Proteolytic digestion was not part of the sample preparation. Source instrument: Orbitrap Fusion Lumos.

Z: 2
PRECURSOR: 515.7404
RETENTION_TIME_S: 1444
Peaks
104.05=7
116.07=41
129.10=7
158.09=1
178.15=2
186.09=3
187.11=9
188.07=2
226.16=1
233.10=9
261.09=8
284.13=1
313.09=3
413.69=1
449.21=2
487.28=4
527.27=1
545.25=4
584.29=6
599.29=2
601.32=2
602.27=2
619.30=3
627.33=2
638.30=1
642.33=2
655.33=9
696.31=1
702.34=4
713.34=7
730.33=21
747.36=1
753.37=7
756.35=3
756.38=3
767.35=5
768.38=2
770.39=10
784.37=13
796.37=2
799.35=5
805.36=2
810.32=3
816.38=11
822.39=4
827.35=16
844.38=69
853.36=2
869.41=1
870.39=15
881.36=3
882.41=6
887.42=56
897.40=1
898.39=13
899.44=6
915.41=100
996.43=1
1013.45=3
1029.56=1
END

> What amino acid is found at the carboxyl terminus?
Proline, written P.

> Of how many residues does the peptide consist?
9 residues long.

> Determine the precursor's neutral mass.
The calculation (m/z − 1.00728) × 2 returns 1029.466 Da.

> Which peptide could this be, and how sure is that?
1. MEQRGQNAP (0.99)

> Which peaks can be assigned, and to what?
y1 (116.07) | y2 (187.11) | y6 (642.33) | y7 (770.39) | y8 (899.44) | b2 (261.09) | b4 (545.25) | b5 (602.27) | b6 (730.33) | b7 (844.38) | b8 (915.41) | y3-NH3 (284.13) | y7-NH3 (753.37) | y8-NH3 (882.41) | b7-NH3 (827.35) | b7-H2O++ (413.69) | b8-H2O (897.40) | b8-NH3 (898.39) | b8-H2O++ (449.21) | a2 (233.10) | a6 (702.34) | a7 (816.38) | a8 (887.42) | GQ-CO internal (158.09) | GQ internal (186.09) | immonium M (104.05)

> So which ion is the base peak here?
The ion at m/z 915.41 is b8, corresponding to the first 8 residues (MEQRGQNA), charge 1+.

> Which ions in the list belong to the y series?
y1, y2, y6, y7 and y8.

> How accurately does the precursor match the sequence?
m/z calculated: 515.7404. Resulting error: +0.1 ppm.

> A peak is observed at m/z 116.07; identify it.
m/z: 116.07 | Ion: y1 | Description: the last residue (P), charge 1+